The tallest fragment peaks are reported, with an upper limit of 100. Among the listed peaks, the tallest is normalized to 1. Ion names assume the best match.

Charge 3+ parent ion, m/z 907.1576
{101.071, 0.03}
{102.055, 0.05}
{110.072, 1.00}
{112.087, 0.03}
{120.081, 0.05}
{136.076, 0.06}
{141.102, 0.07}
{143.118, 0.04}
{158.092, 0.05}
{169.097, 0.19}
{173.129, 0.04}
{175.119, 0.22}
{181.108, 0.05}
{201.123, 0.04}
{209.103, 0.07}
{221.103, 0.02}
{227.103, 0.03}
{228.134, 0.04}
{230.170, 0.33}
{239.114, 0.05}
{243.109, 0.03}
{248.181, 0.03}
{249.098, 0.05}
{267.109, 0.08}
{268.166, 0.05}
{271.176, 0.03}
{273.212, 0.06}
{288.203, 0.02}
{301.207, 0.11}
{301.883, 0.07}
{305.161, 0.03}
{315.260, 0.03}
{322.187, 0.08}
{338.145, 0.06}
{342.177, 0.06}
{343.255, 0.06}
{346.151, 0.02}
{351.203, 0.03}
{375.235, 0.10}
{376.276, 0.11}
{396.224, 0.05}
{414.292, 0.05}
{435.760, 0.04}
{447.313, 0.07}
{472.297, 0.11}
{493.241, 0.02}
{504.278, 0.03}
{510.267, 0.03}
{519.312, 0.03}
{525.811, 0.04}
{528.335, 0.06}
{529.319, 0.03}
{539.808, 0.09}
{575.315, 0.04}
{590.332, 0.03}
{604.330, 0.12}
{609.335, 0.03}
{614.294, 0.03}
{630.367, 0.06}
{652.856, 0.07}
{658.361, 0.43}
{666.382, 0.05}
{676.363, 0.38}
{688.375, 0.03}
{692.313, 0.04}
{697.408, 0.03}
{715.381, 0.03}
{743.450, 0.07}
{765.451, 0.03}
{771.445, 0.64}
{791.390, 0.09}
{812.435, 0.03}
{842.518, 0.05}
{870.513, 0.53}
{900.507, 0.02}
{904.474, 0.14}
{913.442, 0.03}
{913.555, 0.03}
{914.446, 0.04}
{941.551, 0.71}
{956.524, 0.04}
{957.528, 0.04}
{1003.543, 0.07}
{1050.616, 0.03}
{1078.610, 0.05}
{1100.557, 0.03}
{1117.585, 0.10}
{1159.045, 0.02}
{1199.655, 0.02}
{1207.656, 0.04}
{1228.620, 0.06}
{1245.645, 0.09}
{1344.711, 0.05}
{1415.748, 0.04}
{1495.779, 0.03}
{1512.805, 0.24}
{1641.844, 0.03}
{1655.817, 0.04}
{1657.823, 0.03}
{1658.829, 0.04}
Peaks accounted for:
y1 175.119
y2 288.203
y3 375.235
y4 504.278
y5 575.315
y6 676.363
y7 791.390
y8 904.474
y9 1003.543
y10 1117.585
y11 1245.645
y12 1344.711
y13 1415.748
y14 1512.805
y15 1641.844
b1 343.255
b2 472.297
b3 529.319
b4 658.361
b5 771.445
b6 870.513
b7 941.551
b8 1078.610
b8++ 539.808
b9 1207.656
b9++ 604.330
b10++ 652.856
b11++ 688.375
y1-NH3 158.092
y2-NH3 271.176
y10-NH3 1100.557
y11-NH3 1228.620
y14-NH3 1495.779
b16-NH3++ 956.524
a1 315.260
a4 630.367
a5 743.450
a6 842.518
a7 913.555
a8 1050.616
int(PA-CO) 141.102
int(PA) 169.097
int(SL-CO) 173.129
int(AH-CO) 181.108
int(SL) 201.123
int(AH) 209.103
int(EP) 227.103
int(VQ) 228.134
int(HE-CO) 239.114
int(QN) 243.109
int(HE-H2O) 249.098
int(HE) 267.109
int(PAV) 268.166
int(AHE) 338.145
int(VQN) 342.177
int(PAVQ) 396.224
int(PAVQN) 510.267
int(PAVQNV) 609.335
immonium Q 101.071
immonium E 102.055
immonium H 110.072
immonium R-NH3 112.087
tag ion 230.170
Best match: [TMT6plex]-LEGELVAHEPAVQNVLDTAESLR
P(correct): 99%
Elemental formula: C115[13C]4H196N31[15N]O40 | Protein: Spectrin alpha chain, erythrocytic 1 (Spta1, P08032) | Residues: 1756-1778 | Species: Mus musculus | Stretches of unproven order: none

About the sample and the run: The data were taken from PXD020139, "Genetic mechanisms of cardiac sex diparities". Sample source (organism): Mus musculus. Conditions of this sample: material: heart; mixed conditions: sexes and strains or genotypes in one TMT set; fraction: 3. The digesting enzyme was trypsin. The measurements used Q Exactive HF as the mass spectrometer and HCD for fragmentation.